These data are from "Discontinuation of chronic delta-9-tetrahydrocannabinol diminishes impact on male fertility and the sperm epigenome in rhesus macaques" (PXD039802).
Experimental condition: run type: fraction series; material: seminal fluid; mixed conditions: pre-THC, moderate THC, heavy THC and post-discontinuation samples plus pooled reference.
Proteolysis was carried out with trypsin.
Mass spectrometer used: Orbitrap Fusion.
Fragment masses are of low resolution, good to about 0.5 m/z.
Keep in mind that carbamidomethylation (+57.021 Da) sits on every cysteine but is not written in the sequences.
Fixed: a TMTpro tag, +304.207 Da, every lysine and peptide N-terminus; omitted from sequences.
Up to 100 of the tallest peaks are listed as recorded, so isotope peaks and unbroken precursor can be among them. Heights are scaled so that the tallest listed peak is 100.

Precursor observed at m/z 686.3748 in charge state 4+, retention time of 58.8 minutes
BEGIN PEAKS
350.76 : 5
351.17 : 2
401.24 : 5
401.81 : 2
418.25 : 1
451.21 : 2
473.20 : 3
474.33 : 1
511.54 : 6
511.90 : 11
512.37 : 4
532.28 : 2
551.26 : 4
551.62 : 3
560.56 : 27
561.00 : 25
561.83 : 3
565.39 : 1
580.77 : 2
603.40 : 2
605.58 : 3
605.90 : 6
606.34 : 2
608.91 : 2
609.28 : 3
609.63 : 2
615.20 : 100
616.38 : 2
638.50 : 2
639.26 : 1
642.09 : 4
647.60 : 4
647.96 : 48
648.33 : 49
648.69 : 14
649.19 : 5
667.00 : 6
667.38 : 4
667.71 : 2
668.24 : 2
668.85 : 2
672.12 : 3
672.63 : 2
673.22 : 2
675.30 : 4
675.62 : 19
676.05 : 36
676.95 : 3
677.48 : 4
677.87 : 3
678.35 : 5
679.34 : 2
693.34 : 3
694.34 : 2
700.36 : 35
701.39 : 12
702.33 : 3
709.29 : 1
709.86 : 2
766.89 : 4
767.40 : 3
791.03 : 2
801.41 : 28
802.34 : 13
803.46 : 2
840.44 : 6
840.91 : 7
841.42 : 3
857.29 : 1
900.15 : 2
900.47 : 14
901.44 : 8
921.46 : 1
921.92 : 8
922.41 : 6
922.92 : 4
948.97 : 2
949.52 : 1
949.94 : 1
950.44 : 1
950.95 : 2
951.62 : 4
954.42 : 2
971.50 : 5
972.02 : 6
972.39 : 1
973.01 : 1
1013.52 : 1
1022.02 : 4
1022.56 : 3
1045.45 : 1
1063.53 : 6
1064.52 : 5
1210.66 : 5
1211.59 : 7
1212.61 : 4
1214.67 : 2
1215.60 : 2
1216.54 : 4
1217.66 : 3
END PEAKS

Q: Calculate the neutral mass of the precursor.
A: In daltons, 2741.470, from (m/z − 1.00728) × 4.

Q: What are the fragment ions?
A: 560.56 b9 3+, 603.40 y5, 605.90 y10 2+, 615.20 b10 3+, 648.33 b11 3+, 700.36 y6, 701.39 y6 isotope, 801.41 y7, 802.34 y7 isotope, 840.44 b9 2+, 900.47 y8, 901.44 y8 isotope, 921.92 b10 2+, 971.50 b11 2+, 1022.02 b12 2+, 1063.53 y9, 1064.52 y9 isotope, 1210.66 y10

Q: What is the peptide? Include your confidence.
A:
* HKGTQEQDFYVTPETVVR	confident